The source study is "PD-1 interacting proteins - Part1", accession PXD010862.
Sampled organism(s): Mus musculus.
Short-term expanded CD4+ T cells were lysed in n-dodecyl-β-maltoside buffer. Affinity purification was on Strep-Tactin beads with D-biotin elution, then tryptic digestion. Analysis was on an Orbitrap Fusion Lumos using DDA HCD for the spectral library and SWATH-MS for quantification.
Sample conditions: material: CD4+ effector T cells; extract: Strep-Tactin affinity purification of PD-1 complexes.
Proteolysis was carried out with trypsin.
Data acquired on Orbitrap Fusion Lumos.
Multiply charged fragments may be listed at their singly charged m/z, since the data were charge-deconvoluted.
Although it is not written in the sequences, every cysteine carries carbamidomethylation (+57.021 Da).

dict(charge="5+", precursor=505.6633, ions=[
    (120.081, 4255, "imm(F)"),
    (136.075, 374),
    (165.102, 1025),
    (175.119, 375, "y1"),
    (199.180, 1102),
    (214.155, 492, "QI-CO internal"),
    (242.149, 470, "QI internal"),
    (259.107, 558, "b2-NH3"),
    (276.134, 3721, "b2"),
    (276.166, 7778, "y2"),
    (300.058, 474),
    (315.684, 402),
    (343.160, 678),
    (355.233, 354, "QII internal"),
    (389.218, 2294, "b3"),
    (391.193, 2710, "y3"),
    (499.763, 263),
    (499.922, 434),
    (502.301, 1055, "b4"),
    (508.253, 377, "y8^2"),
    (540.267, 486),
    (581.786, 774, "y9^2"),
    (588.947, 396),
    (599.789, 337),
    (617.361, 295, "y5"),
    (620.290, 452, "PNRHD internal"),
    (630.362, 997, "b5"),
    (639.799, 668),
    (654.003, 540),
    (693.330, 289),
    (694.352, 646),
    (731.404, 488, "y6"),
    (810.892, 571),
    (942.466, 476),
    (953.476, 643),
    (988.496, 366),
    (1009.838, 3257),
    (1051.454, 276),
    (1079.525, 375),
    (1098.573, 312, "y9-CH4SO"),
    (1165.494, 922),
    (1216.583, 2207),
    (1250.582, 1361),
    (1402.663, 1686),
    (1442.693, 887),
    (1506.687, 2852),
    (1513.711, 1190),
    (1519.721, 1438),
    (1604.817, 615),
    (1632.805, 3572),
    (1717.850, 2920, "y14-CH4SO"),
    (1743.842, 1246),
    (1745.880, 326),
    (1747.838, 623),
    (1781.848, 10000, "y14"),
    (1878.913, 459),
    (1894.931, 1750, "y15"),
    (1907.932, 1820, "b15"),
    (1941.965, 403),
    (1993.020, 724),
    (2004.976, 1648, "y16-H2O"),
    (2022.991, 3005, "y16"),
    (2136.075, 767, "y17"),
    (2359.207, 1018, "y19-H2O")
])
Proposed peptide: FQIIQLPNRHDFHM[Oxidation]NILDTR (0.99)
Chemical formula: C112H174N34O31S
Error: -0.1 ppm
Stretches of unproven order: F1-Q2, P7-D11, H13-M14